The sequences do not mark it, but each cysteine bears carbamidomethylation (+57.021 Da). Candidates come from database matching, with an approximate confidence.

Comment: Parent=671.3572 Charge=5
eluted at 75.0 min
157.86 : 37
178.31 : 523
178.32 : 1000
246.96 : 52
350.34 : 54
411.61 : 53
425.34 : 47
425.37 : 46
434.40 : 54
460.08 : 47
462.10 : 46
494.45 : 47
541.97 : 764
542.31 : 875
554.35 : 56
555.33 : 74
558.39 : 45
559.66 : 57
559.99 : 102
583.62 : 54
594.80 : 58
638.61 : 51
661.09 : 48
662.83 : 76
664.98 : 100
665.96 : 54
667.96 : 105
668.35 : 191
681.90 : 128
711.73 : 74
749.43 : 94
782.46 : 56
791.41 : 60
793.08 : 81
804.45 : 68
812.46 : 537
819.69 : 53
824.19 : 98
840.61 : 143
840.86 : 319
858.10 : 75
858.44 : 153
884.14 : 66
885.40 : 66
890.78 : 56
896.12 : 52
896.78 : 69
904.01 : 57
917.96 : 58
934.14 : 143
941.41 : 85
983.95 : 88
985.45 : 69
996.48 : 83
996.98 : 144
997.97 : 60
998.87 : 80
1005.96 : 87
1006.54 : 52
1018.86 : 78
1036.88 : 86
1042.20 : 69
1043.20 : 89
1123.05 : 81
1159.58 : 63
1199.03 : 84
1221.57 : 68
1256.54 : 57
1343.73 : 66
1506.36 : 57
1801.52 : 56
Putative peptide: QTDELTGMTNIEVLDAKDRPAAGKDIRPAVK
Confidence in the match: 90%
Chemical formula: C142H242N42O49S
Calculated mass: 3351.7457 Da
Precursor mass error: +1.2 ppm
Cleavages seen: 9 of 30
Observed mass: 3351.750 Da
Order taken from the database: Q1-N10, E12-D15, A16-D18, R19-P20, A21-K24, R27-A29, V30-K31
Fragment matches:
z5: 554.35
z7 +DI: 782.46
z11²⁺: 555.33
z13²⁺ +RP: 681.90
z16³⁺ +AKD: 559.66
z20³⁺: 711.73
z21³⁺ +I: 749.43
b25³⁺: 890.78
c11: 1221.57
c18²⁺: 996.48
c20²⁺ +RP: 1123.05
c24³⁺: 858.10
c26³⁺ +DI: 934.14
c29³⁺ +RPA: 1042.20
z16³⁺ 13C: 559.99
c24³⁺ 13C: 858.44
c18²⁺ 13C: 996.98

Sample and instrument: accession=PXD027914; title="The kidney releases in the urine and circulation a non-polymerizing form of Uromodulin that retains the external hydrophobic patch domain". Sample details: organism: Homo sapiens; method: Orbitrap Fusion Lumos, trypsin digest, EThcD. The proteins underwent trypsin digestion. For these spectra the fragmentation method was EThcD.